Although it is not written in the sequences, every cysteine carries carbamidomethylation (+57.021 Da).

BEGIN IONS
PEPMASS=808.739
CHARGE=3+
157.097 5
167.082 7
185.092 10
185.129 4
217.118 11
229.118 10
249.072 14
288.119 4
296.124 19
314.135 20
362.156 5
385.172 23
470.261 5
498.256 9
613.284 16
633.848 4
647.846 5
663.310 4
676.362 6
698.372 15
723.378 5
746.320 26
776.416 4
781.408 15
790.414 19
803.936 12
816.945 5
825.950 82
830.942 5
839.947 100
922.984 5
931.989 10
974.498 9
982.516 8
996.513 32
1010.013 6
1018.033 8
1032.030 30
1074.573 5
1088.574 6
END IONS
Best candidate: TPARAPETRSQVTPSVPSEALDD [strong, 90%]
Calculated mass: 2423.1928 Da | Cleavages seen: 9 of 22 | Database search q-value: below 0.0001 | Observed mass: 2423.195 Da
Peak assignments: {"internal PS-CO": 157.097, "internal PS-H2O": 167.082, "internal PS": 185.092, "internal AL": 185.129, "internal LD": 229.118, "y2": 249.072, "internal SEA": 288.119, "internal PSE-H2O": 296.124, "internal PSE": 314.135, "y3": 362.156, "internal PSEA": 385.172, "internal PSEAL": 498.256, "internal PSEALD": 613.284, "b12^2": 647.846, "b13^2": 698.372, "b7": 723.378, "y7": 746.320, "b15-H2O^2": 781.408, "b15^2": 790.414, "b16-H2O^2": 830.942, "b16^2": 839.947, "b18-H2O^2": 922.984, "b18^2": 931.989, "b19^2": 996.513, "b20^2": 1032.030, "b21^2": 1088.574}

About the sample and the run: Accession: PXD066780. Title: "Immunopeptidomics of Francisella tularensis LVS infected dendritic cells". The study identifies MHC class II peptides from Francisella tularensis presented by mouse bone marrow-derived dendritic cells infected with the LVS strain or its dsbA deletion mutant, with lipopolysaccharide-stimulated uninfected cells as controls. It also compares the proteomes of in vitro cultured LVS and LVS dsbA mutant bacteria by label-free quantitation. The peptides were measured without protease digestion. MS used: Q Exactive.